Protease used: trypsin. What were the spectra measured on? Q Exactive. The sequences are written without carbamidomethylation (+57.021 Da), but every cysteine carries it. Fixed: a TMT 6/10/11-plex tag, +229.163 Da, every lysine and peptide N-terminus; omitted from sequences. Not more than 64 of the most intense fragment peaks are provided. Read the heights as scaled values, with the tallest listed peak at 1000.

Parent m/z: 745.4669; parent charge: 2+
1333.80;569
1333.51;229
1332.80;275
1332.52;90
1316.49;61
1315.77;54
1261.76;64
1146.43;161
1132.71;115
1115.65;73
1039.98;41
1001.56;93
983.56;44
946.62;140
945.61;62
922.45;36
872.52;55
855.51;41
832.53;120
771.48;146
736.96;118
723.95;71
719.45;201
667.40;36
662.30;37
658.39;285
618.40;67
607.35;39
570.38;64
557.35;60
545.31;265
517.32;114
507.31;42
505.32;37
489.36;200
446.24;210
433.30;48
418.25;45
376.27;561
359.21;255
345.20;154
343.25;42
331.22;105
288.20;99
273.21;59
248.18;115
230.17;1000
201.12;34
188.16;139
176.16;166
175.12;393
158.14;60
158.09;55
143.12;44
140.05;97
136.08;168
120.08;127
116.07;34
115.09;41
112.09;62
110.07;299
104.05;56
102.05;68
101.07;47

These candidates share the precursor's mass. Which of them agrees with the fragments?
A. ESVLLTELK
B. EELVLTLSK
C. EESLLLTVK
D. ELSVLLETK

It's A: ESVLLTELK.

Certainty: 0.99
Fragment assignments:
m/z 102.05: imm(E)
m/z 230.17: whole tag
m/z 331.22: a1
m/z 359.21: b1
m/z 376.27: y1
m/z 418.25: a2
m/z 446.24: b2
m/z 489.36: y2
m/z 517.32: a3
m/z 545.31: b3
m/z 618.40: y3
m/z 658.39: b4
m/z 719.45: y4
m/z 771.48: b5
m/z 832.53: y5
m/z 872.52: b6
m/z 945.61: y6
m/z 983.56: b7-18
m/z 1001.56: b7